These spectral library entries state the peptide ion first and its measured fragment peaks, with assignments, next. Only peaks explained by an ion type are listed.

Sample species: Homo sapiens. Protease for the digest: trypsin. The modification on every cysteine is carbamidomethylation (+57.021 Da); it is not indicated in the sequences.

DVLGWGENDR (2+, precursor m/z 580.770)
215.103; 55 <b2>
385.208; 172 <b4>
590.256; 581 <y5>
776.335; 378 <y6>
816.335; 54 <y7-NH3>
833.356; 999 <y7>
946.439; 311 <y8>
Estimated probability: 99%

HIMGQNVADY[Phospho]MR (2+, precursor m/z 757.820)
251.153; 23 <b2>
364.183; 16 <b3-H2O>
549.189; 58 <y3>
567.267; 20 <b5>
681.315; 20 <b6>
689.284; 18 <y11^2+>
735.248; 32 <y5>
749.307; 30 <precursor-NH3^2+>
780.387; 26 <b7>
966.453; 21 <b9>
1133.442; 56 <y9>
1264.483; 42 <y10>
1514.629; 999 <precursor>
Estimated probability: 99%